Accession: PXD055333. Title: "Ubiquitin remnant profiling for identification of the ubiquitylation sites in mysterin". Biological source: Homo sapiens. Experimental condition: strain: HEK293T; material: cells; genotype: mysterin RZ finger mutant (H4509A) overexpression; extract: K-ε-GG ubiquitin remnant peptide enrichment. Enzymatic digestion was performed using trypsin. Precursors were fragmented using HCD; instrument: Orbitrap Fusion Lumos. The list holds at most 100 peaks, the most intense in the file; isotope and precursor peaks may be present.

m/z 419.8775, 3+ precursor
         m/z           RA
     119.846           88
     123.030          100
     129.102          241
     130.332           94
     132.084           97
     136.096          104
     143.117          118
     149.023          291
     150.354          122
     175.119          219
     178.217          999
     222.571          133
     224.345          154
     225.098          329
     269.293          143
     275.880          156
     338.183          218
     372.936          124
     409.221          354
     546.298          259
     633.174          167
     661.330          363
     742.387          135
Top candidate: HSLASTDEK[GG]R
Estimated probability: 0.99
Modified residues: a diglycine remnant of ubiquitin on K9 | Chemical formula: C50H84N18O20 | Backbone bonds with an ion: 6 of 9 | Species: Homo sapiens | Order not shown by the fragments: H1-S2, S5-T6, E8-K9
Labelled peaks:
- 175.119: y(1)
- 225.098: b(2)
- 338.183: b(3)
- 409.221: b(4)
- 546.298: y(3)
- 661.330: y(4)